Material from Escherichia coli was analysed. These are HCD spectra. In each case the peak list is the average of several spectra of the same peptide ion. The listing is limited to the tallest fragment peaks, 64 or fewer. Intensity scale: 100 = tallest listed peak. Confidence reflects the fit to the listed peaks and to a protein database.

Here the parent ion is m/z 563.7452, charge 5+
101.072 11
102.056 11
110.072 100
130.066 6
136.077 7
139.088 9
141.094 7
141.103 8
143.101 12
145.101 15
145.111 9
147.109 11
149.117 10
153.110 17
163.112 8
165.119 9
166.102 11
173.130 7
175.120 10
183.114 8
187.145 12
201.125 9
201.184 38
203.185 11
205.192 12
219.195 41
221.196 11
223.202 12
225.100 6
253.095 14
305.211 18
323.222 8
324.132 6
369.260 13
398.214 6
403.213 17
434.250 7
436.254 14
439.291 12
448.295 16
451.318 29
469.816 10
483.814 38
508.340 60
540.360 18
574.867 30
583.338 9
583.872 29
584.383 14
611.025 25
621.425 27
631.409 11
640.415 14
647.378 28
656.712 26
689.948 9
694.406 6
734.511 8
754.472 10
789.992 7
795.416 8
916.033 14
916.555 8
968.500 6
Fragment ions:
y1 +K[iTRAQ8plex]: 451.318
y2 +G: 508.340
y3 +L: 621.425
y4 +L: 734.511
b1^2+ +[iTRAQ8plex]-K[iTRAQ8plex]: 369.260
b3^2+ +GT: 448.295
b4^2+ +A: 483.814
b5^2+ +I: 540.360
b6^2+ +S: 583.872
b7^2+ +L: 640.415
b8^2+ +V: 689.948
b9^2+ +E: 754.472
b10^2+ +A: 789.992
b12^2+ +HD: 916.033
b12^3+: 611.025
b13^3+ +H: 656.712
b14^3+ +L: 694.406
b3-18^2+: 439.291
b6-18^2+: 574.867
b7-18^2+: 631.409
internal-IS-28: 173.130
internal-IS-18: 183.114
internal-IS: 201.125
internal-HD-28: 225.100
internal-HD: 253.095
internal-AHD: 324.132
immonium E: 102.056
immonium H: 110.072
tag ion: 305.211
b6^2+ isotope: 584.383
Top hit: [iTRAQ8plex]-K[iTRAQ8plex]GTAISLVEAHDHLLLGK[iTRAQ8plex], secure, 99%
Modified residues: an iTRAQ 8-plex tag on the N-terminus, an iTRAQ 8-plex tag on K1 and an iTRAQ 8-plex tag on K18
Intensity explained: 59%
Protein: ATP-dependent RNA helicase SrmB (srmB, P21507)
Residues the ladder does not order: G2-T3, H11-D12